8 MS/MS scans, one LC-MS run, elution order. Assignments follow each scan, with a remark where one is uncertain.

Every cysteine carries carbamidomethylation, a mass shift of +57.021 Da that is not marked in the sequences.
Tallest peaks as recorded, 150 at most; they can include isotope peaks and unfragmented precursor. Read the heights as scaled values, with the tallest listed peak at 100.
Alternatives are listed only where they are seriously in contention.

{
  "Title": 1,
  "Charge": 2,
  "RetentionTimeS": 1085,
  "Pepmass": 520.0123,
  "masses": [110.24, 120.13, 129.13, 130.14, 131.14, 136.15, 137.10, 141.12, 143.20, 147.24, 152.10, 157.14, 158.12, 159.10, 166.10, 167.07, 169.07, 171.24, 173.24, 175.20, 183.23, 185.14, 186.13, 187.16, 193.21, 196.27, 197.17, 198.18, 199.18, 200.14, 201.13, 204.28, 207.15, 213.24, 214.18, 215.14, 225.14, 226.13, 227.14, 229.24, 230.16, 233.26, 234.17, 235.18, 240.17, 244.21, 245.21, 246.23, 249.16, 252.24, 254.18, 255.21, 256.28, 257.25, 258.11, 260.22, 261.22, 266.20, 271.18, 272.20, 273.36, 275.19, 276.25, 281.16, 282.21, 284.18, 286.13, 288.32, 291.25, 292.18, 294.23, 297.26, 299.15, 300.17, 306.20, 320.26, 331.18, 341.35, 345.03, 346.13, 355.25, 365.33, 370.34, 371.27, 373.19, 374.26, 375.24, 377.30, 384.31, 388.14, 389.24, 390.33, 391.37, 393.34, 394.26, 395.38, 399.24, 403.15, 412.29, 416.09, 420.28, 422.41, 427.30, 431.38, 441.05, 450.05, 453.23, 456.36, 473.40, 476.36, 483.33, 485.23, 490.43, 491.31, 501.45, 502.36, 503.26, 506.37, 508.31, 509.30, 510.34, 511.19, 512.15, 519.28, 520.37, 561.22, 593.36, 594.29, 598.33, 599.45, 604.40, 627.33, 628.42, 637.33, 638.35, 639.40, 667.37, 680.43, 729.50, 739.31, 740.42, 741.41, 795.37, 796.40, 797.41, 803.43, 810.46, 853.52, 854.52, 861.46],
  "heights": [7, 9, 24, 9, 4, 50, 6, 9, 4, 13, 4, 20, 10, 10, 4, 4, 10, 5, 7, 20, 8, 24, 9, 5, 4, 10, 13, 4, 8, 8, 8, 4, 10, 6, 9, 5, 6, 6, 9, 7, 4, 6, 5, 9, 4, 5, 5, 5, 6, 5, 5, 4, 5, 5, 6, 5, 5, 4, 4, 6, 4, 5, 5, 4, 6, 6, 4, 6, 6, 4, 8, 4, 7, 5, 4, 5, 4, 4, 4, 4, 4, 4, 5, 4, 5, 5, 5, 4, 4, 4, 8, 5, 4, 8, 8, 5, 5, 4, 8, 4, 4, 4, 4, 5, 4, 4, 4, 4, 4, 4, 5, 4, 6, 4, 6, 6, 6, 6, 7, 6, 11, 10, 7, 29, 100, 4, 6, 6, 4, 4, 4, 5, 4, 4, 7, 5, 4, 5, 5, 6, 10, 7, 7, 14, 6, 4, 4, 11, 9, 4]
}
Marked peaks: none made
Leading candidate: unknown
Measured neutral mass: 1038.010 Da

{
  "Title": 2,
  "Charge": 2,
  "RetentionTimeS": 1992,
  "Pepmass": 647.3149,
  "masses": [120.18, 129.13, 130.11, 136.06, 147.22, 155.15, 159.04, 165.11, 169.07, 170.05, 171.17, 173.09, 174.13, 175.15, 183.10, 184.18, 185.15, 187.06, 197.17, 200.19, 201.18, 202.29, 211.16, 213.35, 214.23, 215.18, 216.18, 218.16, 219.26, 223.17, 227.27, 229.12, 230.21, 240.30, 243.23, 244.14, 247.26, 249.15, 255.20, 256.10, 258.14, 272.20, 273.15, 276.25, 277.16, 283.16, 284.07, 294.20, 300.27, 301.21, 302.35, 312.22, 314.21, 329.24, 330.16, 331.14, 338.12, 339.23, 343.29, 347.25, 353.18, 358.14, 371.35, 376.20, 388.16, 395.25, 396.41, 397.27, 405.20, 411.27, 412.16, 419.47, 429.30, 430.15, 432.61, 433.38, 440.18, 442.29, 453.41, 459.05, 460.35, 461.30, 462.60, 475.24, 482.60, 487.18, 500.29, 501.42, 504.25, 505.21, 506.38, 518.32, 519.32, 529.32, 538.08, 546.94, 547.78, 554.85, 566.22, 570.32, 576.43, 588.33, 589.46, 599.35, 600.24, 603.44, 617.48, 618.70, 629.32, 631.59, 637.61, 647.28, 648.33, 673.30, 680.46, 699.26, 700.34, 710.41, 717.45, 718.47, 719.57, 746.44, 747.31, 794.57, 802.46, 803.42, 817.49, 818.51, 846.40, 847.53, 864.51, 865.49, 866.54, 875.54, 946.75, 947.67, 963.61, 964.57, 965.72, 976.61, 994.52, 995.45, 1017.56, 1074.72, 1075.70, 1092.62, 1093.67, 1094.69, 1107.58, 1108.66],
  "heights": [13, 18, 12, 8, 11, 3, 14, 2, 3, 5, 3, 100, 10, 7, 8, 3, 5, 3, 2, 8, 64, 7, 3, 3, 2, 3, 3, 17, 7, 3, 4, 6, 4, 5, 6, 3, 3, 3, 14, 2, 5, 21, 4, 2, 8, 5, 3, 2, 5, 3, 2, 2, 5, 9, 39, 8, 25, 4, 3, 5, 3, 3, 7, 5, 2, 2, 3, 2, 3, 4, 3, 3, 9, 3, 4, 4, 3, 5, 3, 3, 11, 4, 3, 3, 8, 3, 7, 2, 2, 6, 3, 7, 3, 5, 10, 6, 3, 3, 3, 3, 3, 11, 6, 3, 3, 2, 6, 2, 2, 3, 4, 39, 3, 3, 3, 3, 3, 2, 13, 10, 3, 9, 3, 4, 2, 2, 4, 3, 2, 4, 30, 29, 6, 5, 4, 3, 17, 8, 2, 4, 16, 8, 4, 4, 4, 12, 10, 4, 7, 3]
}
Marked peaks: 136.06 imm. Y, 272.20 a2, 300.27 b2, 338.12 y2, 411.27 b3-H2O, 429.30 b3, 430.15 b3 isotope, 500.29 b4, 501.42 b4 isotope, 680.46 y5, 710.41 b6-H2O, 994.52 y8, 995.45 y8 isotope, 1107.58 y9, 1108.66 y9 isotope
Leading candidate: WLEANNIDYR
How sure: very likely
Formula: C58H84N16O18
Explained intensity: 11%
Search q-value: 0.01
Taxon: Escherichia coli
Measured neutral mass: 1292.615 Da

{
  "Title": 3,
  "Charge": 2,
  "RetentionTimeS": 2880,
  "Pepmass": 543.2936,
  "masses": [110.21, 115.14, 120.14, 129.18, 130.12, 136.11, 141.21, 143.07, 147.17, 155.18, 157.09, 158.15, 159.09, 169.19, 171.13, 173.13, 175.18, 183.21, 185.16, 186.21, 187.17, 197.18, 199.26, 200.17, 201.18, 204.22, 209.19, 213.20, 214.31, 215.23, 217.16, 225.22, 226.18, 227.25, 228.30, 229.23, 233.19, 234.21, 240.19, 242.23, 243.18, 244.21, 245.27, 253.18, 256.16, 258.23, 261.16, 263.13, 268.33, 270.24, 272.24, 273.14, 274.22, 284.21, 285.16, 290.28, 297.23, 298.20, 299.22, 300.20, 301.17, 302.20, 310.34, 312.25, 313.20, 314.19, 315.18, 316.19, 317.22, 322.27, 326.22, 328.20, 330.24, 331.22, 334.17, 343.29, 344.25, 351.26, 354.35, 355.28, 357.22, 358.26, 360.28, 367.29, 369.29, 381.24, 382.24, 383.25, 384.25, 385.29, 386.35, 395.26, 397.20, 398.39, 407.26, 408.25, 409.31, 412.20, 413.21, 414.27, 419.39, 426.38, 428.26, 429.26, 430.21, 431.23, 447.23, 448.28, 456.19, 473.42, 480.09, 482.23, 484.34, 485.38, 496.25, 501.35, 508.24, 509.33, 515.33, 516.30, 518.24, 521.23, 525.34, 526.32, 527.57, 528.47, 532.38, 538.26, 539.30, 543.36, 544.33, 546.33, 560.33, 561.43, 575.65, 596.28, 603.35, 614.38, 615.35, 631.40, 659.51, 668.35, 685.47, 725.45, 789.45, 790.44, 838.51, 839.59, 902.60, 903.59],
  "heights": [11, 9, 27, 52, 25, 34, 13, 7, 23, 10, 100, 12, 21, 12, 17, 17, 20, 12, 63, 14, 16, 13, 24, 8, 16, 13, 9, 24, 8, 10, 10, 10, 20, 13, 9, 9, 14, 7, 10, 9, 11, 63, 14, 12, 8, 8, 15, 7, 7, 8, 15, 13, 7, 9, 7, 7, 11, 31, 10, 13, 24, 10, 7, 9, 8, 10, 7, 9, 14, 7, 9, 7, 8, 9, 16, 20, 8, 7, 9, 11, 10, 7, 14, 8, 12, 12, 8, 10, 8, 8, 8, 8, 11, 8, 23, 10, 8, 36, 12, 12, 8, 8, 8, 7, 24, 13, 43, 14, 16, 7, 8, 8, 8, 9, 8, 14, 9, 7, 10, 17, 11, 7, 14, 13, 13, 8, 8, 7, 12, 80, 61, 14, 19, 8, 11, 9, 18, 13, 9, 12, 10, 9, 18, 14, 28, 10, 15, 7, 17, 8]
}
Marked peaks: 129.18 a1, 157.09 y1-H2O, 175.18 y1, 326.22 b3-NH3, 343.29 b3, 360.28 y4, 518.24 y6
Leading candidate: RADKPSAGAGR
How sure: likely
Runners-up: LLSPEVANDK, long shot
The fragments do not clearly separate these candidates.
Measured neutral mass: 1084.573 Da

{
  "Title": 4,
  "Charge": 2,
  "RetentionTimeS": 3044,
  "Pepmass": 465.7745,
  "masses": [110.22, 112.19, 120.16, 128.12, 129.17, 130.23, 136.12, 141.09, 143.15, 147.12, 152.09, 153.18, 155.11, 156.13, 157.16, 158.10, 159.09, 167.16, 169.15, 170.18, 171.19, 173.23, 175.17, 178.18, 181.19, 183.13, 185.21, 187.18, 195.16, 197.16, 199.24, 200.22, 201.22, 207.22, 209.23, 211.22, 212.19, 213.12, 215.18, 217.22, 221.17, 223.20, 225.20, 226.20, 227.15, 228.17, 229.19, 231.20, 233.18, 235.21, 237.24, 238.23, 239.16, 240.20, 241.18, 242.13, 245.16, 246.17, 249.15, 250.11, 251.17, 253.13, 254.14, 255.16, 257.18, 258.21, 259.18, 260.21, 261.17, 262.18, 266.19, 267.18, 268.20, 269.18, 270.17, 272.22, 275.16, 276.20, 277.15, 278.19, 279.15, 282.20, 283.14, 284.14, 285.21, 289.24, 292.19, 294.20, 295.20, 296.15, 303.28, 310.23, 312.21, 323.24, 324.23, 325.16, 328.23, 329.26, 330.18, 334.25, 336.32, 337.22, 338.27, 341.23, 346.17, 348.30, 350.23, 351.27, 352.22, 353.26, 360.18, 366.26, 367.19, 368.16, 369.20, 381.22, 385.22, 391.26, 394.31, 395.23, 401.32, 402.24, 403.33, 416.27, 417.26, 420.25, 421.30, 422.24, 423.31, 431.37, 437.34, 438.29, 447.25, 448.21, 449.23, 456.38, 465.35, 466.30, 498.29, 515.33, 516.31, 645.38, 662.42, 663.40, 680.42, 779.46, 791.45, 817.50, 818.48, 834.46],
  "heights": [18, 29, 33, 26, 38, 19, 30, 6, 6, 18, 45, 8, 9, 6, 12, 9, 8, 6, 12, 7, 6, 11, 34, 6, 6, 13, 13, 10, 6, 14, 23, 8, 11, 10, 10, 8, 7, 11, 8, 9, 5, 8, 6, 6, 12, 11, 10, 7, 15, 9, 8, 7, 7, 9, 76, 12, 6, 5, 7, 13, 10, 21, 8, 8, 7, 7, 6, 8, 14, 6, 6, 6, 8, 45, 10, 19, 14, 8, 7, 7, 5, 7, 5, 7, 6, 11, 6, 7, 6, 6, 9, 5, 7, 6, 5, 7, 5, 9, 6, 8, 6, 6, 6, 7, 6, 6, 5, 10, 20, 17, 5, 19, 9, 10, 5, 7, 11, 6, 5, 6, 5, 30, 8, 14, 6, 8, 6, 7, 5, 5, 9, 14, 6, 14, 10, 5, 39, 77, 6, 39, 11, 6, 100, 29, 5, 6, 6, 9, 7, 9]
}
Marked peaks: 157.16 y1-H2O, 173.23 a2, 175.17 y1, 183.13 b2-H2O, 201.22 b2, 272.22 b3, 303.28 y2, 329.26 b4, 416.27 y3 or b5, 515.33 y4, 516.31 y4 isotope
Leading candidate: VTAGSVIQR
How sure: likely
Measured neutral mass: 929.534 Da

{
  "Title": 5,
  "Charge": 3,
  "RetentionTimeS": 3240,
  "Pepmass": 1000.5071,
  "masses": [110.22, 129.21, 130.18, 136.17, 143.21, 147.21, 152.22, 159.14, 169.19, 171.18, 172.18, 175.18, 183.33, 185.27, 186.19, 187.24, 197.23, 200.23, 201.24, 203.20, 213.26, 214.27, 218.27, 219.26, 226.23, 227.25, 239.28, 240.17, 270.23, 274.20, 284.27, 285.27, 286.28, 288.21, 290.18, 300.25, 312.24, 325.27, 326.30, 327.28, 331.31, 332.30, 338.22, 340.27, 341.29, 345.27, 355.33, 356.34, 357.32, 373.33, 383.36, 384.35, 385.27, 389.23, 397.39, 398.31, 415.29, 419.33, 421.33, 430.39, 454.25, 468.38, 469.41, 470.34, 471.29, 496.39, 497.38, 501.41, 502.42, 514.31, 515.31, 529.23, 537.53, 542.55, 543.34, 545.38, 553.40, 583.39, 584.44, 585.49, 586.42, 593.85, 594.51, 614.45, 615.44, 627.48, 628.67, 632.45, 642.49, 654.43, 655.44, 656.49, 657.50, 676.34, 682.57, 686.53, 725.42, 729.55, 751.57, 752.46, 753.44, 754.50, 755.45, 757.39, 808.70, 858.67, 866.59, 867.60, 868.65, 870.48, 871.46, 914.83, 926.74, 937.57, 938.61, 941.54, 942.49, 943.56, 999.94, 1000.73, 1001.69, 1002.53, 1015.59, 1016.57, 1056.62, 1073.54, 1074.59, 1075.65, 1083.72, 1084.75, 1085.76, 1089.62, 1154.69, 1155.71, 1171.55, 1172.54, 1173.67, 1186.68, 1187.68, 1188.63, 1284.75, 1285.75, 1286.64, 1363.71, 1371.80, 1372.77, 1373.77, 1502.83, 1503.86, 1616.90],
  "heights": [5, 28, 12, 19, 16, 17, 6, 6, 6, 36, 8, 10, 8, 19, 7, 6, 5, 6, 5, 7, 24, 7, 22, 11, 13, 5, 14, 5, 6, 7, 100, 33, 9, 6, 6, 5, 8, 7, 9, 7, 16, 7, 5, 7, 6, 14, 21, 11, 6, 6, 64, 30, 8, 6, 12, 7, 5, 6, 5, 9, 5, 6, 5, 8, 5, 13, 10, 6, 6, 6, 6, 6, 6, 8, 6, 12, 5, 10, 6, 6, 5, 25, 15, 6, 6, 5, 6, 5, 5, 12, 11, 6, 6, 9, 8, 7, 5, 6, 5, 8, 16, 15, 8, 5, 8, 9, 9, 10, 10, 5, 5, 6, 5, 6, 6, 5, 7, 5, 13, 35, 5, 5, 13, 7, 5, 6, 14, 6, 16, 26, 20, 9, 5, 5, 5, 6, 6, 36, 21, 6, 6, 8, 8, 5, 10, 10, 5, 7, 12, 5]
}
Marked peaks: 159.14 imm. W, 175.18 y1, 345.27 b6^2+, 545.38 y10^2+, 593.85 y11^2+, 632.45 b5, 676.34 y6-NH3, 858.67 y16^2+, 942.49 b9-H2O, 1074.59 b11, 1075.65 b11 isotope, 1089.62 y10, 1171.55 b12, 1186.68 y11, 1187.68 y11 isotope, 1284.75 b13
Leading candidate: KGLFWGAAEGGPIETGEIPPGNQNTVGFR
How sure: very likely
Formula: C135H203N37O41
Explained intensity: 12%
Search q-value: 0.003
Taxon: Escherichia coli
Measured neutral mass: 2998.499 Da

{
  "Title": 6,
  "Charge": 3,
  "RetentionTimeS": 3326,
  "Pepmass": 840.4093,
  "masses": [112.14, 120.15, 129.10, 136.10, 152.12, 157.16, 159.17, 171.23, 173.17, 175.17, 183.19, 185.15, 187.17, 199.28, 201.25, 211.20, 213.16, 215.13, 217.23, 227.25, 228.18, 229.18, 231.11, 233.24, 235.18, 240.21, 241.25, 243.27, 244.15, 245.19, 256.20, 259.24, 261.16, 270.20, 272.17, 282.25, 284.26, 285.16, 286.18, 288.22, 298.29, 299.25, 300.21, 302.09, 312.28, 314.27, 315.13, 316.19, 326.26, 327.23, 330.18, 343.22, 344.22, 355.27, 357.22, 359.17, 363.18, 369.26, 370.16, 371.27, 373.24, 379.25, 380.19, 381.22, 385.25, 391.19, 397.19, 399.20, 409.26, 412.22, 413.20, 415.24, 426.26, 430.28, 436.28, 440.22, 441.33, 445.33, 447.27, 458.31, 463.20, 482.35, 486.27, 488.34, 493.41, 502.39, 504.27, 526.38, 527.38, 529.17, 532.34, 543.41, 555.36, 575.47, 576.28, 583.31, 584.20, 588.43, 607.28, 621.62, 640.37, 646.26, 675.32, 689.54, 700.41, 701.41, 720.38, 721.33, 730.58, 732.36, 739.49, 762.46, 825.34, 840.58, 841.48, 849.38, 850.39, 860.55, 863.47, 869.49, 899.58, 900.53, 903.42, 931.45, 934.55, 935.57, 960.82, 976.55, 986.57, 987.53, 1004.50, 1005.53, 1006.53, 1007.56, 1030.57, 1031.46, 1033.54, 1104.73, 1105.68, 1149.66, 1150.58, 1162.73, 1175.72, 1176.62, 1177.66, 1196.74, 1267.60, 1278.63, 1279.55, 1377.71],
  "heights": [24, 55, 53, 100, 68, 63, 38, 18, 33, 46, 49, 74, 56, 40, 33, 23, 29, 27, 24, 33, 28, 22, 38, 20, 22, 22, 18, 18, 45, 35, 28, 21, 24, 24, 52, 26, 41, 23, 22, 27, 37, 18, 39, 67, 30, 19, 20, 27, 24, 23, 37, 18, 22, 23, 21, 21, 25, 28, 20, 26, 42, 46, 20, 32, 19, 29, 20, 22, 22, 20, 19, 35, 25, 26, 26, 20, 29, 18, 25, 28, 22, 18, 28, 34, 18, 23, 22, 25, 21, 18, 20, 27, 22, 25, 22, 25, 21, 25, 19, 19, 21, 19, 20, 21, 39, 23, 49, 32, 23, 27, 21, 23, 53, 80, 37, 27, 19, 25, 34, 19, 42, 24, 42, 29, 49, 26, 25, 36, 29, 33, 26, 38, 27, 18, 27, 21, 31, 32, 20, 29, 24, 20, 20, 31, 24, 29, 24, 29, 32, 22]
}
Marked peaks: none made
Leading candidate: none found
Measured neutral mass: 2518.206 Da

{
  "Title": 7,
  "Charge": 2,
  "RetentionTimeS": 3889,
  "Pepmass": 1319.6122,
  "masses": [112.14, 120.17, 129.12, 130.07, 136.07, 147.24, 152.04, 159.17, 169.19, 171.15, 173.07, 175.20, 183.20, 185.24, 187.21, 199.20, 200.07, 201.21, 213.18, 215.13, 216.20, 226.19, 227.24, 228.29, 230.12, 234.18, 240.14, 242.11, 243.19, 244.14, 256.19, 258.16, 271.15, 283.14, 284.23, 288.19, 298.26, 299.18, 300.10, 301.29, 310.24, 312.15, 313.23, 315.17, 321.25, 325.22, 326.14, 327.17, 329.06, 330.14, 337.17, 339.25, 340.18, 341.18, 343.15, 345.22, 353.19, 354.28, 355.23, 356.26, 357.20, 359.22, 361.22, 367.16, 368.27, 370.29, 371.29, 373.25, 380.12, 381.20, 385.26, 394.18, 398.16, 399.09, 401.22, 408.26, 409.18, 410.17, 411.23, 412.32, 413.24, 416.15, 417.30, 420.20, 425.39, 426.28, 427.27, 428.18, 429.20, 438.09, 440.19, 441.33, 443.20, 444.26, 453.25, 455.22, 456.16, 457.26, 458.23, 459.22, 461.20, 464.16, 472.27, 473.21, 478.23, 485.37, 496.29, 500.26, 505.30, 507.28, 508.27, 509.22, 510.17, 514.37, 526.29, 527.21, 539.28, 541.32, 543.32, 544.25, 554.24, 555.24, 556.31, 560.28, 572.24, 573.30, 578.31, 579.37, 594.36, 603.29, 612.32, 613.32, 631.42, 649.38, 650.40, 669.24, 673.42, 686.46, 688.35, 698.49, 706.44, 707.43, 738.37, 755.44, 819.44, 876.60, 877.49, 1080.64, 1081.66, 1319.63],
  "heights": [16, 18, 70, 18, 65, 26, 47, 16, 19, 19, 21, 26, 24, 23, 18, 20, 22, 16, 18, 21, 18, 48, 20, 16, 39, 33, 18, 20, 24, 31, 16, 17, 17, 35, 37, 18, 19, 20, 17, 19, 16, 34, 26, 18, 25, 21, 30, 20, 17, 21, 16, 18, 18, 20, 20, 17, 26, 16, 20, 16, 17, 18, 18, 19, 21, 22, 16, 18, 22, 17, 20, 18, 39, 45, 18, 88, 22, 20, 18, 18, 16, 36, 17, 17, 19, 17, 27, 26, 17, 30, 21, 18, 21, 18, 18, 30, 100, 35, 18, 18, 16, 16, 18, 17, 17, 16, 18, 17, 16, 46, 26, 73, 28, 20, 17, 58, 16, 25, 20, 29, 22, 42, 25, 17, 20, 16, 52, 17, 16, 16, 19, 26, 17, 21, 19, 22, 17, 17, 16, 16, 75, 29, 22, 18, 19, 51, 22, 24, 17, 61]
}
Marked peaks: none made
Leading candidate: no peptide assigned
Measured neutral mass: 2637.210 Da

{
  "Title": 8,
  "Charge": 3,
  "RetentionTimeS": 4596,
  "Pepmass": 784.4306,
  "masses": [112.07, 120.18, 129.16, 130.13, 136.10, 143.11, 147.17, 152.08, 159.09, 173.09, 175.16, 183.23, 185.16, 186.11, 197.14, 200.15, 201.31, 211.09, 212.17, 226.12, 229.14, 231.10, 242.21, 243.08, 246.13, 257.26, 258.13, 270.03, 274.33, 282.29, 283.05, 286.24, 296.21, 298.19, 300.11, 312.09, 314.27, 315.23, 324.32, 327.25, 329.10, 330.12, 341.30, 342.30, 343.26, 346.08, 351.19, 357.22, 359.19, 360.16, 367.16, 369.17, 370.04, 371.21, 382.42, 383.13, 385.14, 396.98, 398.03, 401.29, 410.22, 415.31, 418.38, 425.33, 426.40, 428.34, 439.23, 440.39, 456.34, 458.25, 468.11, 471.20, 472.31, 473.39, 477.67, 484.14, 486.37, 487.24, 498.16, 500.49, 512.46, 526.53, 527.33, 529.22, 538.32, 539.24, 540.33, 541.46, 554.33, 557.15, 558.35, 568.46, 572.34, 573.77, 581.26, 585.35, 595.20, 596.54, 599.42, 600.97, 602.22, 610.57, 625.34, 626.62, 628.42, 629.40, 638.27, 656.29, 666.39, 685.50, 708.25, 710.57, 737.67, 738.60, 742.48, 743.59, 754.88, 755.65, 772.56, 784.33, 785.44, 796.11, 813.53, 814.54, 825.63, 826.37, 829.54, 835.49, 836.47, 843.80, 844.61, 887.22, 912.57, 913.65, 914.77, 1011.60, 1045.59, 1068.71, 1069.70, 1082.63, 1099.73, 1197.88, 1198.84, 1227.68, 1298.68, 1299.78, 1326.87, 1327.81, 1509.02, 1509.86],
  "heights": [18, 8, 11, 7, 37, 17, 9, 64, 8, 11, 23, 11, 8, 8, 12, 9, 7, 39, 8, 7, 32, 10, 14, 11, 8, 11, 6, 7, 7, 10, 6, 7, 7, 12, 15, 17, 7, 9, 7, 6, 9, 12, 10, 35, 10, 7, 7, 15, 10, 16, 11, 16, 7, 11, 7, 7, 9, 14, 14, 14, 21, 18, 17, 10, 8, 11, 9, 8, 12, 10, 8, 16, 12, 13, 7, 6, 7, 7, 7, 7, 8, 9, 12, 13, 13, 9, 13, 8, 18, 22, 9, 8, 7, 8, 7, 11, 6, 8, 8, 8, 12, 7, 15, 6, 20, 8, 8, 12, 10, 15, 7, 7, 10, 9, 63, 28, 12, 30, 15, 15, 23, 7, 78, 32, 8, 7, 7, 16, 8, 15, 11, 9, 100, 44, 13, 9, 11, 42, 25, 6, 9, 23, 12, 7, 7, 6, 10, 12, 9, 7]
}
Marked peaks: 129.16 y1-H2O, 147.17 y1, 211.09 b2-H2O, 229.14 b2, 246.13 y2, 314.27 a3, 342.30 b3, 360.16 y3, 471.20 b4, 473.39 y4, 486.37 y9^2+, 568.46 y5-H2O, 572.34 b5, 625.34 b6-H2O, 754.88 y14^2+ or b14^2+, 772.56 y7, 1082.63 y10-NH3, 1099.73 y10, 1227.68 y11, 1298.68 y12, 1299.78 y12 isotope, 1509.02 y14 or b14
Leading candidate: [Acetyl]-SVIETATVPLAQQQADALLNVK
How sure: very likely
Formula: C103H175N27O35
Explained intensity: 14%
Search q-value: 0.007
Taxon: Escherichia coli
Measured neutral mass: 2350.270 Da

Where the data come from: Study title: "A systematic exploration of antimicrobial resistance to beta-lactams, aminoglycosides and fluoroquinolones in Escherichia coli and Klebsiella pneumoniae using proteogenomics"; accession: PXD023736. This one is from Escherichia coli. Experimental condition: material: cell pellet; medium: Mueller-Hinton II broth; time: overnight culture. Proteolysis was carried out with trypsin. Instrument: Orbitrap Fusion Lumos, HCD. Low-resolution MS/MS; allow 0.5 m/z on fragment masses.